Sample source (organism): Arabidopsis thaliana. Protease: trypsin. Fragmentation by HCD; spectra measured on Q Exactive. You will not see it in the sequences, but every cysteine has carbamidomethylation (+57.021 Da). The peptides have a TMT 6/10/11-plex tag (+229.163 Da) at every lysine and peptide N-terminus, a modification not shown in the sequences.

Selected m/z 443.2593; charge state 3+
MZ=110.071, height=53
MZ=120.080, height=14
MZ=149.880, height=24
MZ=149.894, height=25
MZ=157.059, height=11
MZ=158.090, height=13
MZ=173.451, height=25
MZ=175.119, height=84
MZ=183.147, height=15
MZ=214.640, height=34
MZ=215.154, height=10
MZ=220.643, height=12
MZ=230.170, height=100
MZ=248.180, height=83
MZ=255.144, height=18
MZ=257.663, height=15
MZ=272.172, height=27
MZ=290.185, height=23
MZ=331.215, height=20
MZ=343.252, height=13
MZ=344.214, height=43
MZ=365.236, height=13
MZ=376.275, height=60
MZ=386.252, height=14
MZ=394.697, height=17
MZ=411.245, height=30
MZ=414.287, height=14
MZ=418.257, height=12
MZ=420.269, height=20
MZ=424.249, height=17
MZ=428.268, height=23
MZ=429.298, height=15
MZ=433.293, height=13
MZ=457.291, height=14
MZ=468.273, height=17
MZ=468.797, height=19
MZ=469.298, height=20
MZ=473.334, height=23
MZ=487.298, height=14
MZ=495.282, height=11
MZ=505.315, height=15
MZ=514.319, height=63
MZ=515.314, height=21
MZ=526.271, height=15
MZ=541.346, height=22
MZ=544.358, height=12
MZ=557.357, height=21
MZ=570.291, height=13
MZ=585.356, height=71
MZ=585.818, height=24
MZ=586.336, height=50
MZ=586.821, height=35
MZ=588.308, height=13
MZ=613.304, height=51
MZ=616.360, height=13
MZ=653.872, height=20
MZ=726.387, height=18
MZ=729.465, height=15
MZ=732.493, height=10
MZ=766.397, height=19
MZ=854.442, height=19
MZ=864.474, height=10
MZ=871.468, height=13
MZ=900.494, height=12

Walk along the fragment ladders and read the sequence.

Precursor at m/z 443.2593 and 3+, hence neutral mass 1326.756 Da.

Start at 19.018 (water plus a proton) and follow the y series from the C-terminus:
y1 175.119: +156.101 = R
y2 272.172: +97.053 = P
y3 428.268: +156.096 = R
y? 871.468: +443.200 = residues left unassigned
From: last y ion; to: whole peptide (MH+); difference: 456.30 = a gap, perhaps A + R, or L/I + N, or Q + V, after taking off the terminal +229.16

The b-ion series, read from the N-terminus, with a start of 1.007 (one proton):
b1 344.214: +343.207 = N with the terminal +229.16
b2 457.291: +113.077 = L/I
b3 514.319: +57.028 = G
b4 585.356: +71.037 = A
b? 900.494: +315.138 = a gap, perhaps E + W
Mass difference, last b ion to MH+ minus H2O: 409.26 = residues left unassigned

Combined: NLGA[gap 315.138]RPR. These steps give only the mass of each gap. L = Leu or Ile.

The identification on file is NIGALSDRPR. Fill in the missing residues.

315.138 Da is LSD, whose residues add up to 315.143.
The peptide's calculated mass is 1326.757 Da.

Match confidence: 99%
Fragment matches: 230.17 (tag ion), 175.12 (y_1), 585.36 (b_4), 514.32 (b_3), 613.30 (y_5-NH3), 344.21 (b_1), 214.64 (y_3(2+)), 411.25 (y_3-NH3), 272.17 (y_2), 428.27 (y_3), 557.36 (a_4), 854.44 (y_8-NH3), 726.39 (y_6-NH3), 255.14 (y_2-NH3), 526.27 (y_4-NH3), 429.30 (a_2), 457.29 (b_2), 158.09 (y_1-NH3), 871.47 (y_8), 900.49 (b_7)